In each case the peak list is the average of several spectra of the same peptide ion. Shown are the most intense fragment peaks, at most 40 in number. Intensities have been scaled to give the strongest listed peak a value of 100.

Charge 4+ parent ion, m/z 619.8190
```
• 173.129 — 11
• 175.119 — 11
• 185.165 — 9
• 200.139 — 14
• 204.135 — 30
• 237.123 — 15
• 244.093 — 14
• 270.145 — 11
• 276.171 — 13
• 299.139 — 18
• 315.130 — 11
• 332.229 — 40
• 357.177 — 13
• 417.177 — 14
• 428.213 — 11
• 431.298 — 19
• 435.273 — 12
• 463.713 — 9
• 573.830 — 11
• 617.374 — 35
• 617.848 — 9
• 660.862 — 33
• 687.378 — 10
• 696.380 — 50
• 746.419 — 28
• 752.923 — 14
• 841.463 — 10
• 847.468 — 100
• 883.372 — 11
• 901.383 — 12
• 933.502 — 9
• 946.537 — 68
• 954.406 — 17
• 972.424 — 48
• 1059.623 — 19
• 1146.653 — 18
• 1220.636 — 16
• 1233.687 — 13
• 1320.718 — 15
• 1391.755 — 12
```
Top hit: FKTYGC(cam)GSAIASSSLVTEWVKGK, 99%
Modified residues: carbamidomethylation on C6 | Elemental formula: C111H174N28O34S | Protein match: Iron-sulfur cluster assembly scaffold protein IscU (iscU, P0ACD4) | Organism: Escherichia coli | Order not fixed by the main ion series: F1-K2, T3-S8, G22-K23
Explained peaks:
204.135: y2
276.171: b2
332.229: y3
417.177: int. TEW
431.298: y4
573.830: y10++
617.374: y5
660.862: y12++
687.378: y13-H2O++
696.380: y13++
746.419: y6
752.923: y14++
847.468: y7
883.372: b8-H2O
901.383: b8
946.537: y8
972.424: b9
1059.623: y9
1146.653: y10
1233.687: y11
1320.718: y12
1391.755: y13

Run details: The sample was taken from Escherichia coli. Tandem mass spectra were obtained by HCD.